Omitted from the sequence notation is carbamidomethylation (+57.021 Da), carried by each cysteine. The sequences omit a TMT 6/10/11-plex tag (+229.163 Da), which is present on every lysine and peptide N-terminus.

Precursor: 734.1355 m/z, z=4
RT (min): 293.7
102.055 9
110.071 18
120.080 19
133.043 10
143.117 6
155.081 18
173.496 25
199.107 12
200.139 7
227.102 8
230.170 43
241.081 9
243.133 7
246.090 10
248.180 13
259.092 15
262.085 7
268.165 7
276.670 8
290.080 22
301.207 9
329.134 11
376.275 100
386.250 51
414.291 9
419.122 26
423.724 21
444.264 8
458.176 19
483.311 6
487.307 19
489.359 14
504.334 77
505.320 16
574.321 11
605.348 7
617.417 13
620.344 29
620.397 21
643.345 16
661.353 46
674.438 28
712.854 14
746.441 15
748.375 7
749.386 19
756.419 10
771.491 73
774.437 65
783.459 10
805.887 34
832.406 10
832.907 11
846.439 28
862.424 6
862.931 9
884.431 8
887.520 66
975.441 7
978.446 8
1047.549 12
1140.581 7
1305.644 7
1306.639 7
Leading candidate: ALCSLICEEMNILGAEEPGIQK (0.99)
Modified residues: only the fixed ones
Calculated monoisotopic mass: 2932.5114 Da
Mass error: +0.5 ppm
Bond coverage: 13 of 21
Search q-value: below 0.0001
Neutral mass: 2932.513 Da
Order taken from the database: M10-E17
Explained peaks: 102.055 imm(E) | 133.043 imm(C(cam)) | 155.081 int. PG | 199.107 int. EP-CO | 227.102 int. EP | 230.170 cleaved tag | 241.081 int. EE-H2O | 246.090 int. MN | 259.092 int. EE | 262.085 int. CE-CO | 268.165 int. PGI | 290.080 int. CE | 301.207 b1 | 376.275 y1 | 386.250 y5^2 | 414.291 b2 | 419.122 int. CEE | 487.307 y2-NH3 | 504.334 y2 | 574.321 b3 | 617.417 y3 | 643.345 b4-H2O | 661.353 b4 | 674.438 y4 | 746.441 a5 | 756.419 b5-H2O | 771.491 y5 | 774.437 b5 | 887.520 b6 | 1047.549 b7 | 1305.644 b9 | 1306.639 b9 iso1

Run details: The sample derives from Sus scrofa domesticus. Sample conditions: strain: Large White; material: myocardial tissue. Cleavage enzyme: trypsin. Setup: Orbitrap Fusion, HCD.